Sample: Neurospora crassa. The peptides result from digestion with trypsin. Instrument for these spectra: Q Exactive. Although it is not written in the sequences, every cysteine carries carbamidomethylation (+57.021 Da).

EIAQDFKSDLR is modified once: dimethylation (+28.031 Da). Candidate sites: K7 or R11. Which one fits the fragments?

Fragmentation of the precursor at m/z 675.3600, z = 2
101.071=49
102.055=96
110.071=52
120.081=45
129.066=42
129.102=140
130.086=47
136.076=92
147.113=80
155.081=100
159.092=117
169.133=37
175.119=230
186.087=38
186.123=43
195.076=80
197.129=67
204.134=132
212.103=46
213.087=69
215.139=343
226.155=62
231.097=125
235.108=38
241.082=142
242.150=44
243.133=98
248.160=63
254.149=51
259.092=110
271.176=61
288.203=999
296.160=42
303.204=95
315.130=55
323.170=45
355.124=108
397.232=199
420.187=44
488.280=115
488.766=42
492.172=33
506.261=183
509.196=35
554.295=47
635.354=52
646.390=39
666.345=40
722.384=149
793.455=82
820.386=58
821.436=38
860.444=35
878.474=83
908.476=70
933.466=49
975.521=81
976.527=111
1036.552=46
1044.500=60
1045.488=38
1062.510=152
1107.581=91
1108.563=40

The site of modification is K7; the peptide is EIAQDFK[+28.0313]SDLR. Looking at y1 at 175.119, y2 at 288.203 and b9 at 1062.510, the match is with K7, not with R11.

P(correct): 85%
Assigned peaks:
101.07	imm Q
102.06	a1
120.08	imm F
175.12	y1
215.14	a2
243.13	b2
271.18	y2-NH3
288.20	y2
296.16	b3-H2O
315.13	internal AQD
397.23	y6^2+
506.26	internal DFK[+28.0313]S
554.30	y9^2+
646.39	y5
666.35	precursor-H2O^2+
793.46	y6
860.44	b7
908.48	y7
1036.55	y8
1044.50	b9-H2O
1045.49	b9-NH3
1062.51	b9
1107.58	y9